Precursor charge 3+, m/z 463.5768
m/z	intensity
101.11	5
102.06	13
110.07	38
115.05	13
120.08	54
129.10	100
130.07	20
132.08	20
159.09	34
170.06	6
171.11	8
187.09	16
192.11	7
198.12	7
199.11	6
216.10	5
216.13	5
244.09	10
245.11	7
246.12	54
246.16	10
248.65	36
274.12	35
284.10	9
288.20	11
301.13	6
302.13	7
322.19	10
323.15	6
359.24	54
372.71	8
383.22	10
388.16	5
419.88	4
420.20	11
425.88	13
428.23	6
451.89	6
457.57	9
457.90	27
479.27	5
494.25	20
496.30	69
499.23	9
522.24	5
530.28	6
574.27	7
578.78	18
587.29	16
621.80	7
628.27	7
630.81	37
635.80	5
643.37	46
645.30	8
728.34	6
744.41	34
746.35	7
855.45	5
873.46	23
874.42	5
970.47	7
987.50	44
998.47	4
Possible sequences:
1. KSWNETFHARL (confident)
Modifications: none; Chemical formula: C63H93N19O17; Calculated monoisotopic mass: 1387.6997 Da; Precursor error: +6.4 ppm; Bond coverage: 9 of 10; Order not shown by the fragments: R10-L11
Peak identities:
- 496.30: y4
- 359.24: y3
- 246.12: internal SW-CO
- 120.08: immonium F
- 643.37: y5
- 987.50: y8
- 110.07: immonium H
- 630.81: y10++
- 248.65: y4++
- 274.12: internal SW
- 159.09: immonium W
- 744.41: y6
- 457.90: prec-NH3+++
- 873.46: y7
- 494.25: y8++
- 578.78: y9-NH3++
- 587.29: y9++
- 102.06: immonium E
- 288.20: y2
- 244.09: internal NE
- 322.19: y5++
- 499.23: b4-NH3
- 457.57: prec-H2O+++
- 372.71: y6++
- 645.30: b5
- 621.80: y10-H2O++
- 970.47: y8-NH3
- 628.27: b5-NH3
- 746.35: b6
- 198.12: b2-H2O
- 428.23: y7-H2O++
- 199.11: b2-NH3
- 728.34: b6-H2O
- 301.13: internal WN
- 101.11: a1
- 216.13: b2
- 388.16: internal SWN
- 479.27: y4-NH3
- 855.45: y7-H2O
- 216.10: internal NE-CO

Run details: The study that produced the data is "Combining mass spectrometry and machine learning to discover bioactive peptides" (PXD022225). Sample source (organism): Mus musculus. Heat-stabilized tissue extracted with 0.5% acetic acid or 6 M urea, 10 kDa MWCO filtration, C8 StageTips, no reduction/alkylation; nano-LC C18 160 min gradient on Q Exactive/QE HF, top6 HCD DDA. Experimental condition: material: brain; strain: C57BL/KS; genotype: Lepr db/+; health: lean control; time: age 15 weeks. No protease digestion was performed before the peptides were measured. Fragmentation: HCD.